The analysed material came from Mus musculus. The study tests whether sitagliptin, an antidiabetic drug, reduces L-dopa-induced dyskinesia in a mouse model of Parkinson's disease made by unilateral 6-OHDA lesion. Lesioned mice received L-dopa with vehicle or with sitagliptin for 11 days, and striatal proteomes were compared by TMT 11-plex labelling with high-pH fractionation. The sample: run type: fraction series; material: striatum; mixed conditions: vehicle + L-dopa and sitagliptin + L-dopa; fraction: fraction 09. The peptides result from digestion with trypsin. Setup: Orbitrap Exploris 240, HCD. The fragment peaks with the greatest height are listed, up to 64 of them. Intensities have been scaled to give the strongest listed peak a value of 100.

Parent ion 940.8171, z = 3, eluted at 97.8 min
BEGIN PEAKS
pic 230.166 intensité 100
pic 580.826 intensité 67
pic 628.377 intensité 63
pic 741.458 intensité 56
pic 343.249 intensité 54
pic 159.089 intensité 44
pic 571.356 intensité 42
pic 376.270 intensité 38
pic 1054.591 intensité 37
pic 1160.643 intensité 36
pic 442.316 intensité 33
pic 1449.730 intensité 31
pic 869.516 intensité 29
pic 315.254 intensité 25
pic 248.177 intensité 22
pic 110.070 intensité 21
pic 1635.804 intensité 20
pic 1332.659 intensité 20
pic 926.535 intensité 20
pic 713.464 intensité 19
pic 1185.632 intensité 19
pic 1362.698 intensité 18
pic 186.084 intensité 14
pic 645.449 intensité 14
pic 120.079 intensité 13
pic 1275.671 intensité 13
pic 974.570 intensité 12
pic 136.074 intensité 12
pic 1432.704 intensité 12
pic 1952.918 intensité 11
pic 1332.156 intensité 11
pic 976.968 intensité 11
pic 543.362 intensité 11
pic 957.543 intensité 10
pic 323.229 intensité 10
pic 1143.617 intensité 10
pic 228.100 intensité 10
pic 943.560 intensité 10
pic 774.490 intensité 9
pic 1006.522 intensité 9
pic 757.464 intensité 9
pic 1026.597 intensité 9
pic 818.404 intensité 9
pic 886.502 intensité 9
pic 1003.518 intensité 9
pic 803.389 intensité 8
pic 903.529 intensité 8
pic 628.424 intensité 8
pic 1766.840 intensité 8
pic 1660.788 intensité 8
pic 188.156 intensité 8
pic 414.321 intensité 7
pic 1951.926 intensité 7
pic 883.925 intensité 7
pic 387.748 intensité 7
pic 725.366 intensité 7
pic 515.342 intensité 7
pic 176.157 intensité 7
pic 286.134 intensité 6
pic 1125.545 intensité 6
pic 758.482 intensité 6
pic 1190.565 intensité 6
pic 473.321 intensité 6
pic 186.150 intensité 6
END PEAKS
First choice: (tmt)-LVEGLQGQMWSSDWAEELRK(tmt) (99%)
Calculated monoisotopic mass: 2819.4682 Da | Precursor mass error: -13.7 ppm | From protein: 2-hydroxyacyl-CoA lyase 2 (Ilvbl, Q8BU33) | Organism: Mus musculus
Fragment ions:
m/z 159.089: immonium W
m/z 186.084: int. QG
m/z 230.166: tag ion
m/z 286.134: int. VEG
m/z 315.254: a1
m/z 323.229: y3++
m/z 343.249: b1
m/z 376.270: y1
m/z 387.748: y4++
m/z 414.321: a2
m/z 442.316: b2
m/z 515.342: y2-NH3
m/z 543.362: a3
m/z 571.356: b3
m/z 580.826: y7++
m/z 628.377: b4
m/z 628.424: y3-NH3
m/z 645.449: y3
m/z 713.464: a5
m/z 725.366: y10++
m/z 741.458: b5
m/z 757.464: y4-NH3
m/z 774.490: y4
m/z 818.404: y11++
m/z 869.516: b6
m/z 883.925: y12++
m/z 886.502: y5-NH3
m/z 903.529: y5
m/z 926.535: b7
m/z 957.543: y6-NH3
m/z 974.570: y6
m/z 1026.597: a8
m/z 1054.591: b8
m/z 1125.545: y17++
m/z 1143.617: y7-NH3
m/z 1160.643: y7
m/z 1185.632: b9
m/z 1275.671: y8
m/z 1362.698: y9
m/z 1432.704: y10-NH3
m/z 1449.730: y10
m/z 1635.804: y11
m/z 1660.788: b13
m/z 1766.840: y12
m/z 1951.926: y14
m/z 1952.918: y14 isotope